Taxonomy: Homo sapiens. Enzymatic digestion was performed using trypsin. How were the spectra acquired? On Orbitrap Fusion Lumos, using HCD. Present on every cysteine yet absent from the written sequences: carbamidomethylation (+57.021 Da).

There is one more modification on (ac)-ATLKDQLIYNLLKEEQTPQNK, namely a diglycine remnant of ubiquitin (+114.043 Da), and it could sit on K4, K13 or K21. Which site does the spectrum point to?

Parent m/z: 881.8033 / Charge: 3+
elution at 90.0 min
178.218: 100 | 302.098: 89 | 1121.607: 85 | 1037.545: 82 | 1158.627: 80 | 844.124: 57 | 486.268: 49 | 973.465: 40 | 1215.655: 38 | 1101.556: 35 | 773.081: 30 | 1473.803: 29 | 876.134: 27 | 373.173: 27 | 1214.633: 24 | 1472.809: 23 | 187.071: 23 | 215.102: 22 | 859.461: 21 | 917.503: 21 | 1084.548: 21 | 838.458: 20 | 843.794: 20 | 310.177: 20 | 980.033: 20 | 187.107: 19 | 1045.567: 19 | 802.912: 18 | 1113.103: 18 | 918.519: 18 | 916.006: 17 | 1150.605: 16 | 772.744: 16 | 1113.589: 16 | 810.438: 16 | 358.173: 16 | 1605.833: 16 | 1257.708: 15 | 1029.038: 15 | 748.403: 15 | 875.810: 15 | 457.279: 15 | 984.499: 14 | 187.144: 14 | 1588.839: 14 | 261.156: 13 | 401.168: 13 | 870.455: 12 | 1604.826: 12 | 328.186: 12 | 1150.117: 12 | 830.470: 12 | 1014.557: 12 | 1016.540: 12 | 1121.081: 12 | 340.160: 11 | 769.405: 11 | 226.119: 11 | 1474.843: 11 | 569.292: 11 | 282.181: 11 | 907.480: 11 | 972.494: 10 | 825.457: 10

K4 fits y17++ at 1037.545, y9 at 1101.556 and y10 at 1214.633; the alternative, K13, fails to. y4 at 486.268, y8 at 973.465 and y17++ at 1037.545: consistent with K4, not with K21. Site assignment: K4 ((ac)-ATLK(gg)DQLIYNLLKEEQTPQNK).

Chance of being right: 99%
What each peak is: y2 261.156; y4 486.268; y8 973.465; y9 1101.556; y10 1214.633; y13 1604.826; y13++ 802.912; y14++ 859.461; y15++ 916.006; y16++ 980.033; y17++ 1037.545; y18++ 1158.627; y18+++ 772.744; y19+++ 810.438; y20+++ 844.124; b2 215.102; b3 328.186; b16++ 1029.038; y15-NH3++ 907.480; y18-NH3++ 1150.117; b3-H2O 310.177; a2 187.107; p-H2O+++ 875.810; p-NH3+++ 876.134; int(PQN) 340.160; int(TLK(gg)) 457.279; y18+++ iso1 773.081; y13 iso1 1605.833